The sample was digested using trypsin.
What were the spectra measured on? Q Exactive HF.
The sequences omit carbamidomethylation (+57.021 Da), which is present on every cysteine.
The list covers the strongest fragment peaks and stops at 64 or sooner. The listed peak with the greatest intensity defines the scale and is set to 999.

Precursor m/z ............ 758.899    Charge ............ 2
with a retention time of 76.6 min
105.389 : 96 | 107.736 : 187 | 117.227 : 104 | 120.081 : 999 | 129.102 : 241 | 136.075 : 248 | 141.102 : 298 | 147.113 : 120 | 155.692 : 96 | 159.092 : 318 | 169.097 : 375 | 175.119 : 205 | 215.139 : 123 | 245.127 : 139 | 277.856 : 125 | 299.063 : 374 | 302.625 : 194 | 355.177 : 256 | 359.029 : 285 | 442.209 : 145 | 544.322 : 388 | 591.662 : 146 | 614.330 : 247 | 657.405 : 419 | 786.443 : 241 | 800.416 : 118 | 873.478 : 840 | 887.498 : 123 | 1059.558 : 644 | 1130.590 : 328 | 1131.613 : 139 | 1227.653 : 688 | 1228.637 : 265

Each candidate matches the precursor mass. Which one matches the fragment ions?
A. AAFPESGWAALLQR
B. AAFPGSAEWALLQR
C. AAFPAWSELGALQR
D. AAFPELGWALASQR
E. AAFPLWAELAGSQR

Answer: C

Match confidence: 0.99
Ions assigned: immonium F (120.08) | int(PA-CO) (141.10) | immonium W (159.09) | int(PA) (169.10) | y1 (175.12) | int(FP) (245.13) | int(PAW) (355.18) | int(PAWS) (442.21) | y5 (544.32) | y11^2+ (614.33) | y6 (657.41) | y7 (786.44) | y8 (873.48) | y9 (1059.56) | y10 (1130.59) | y11 (1227.65)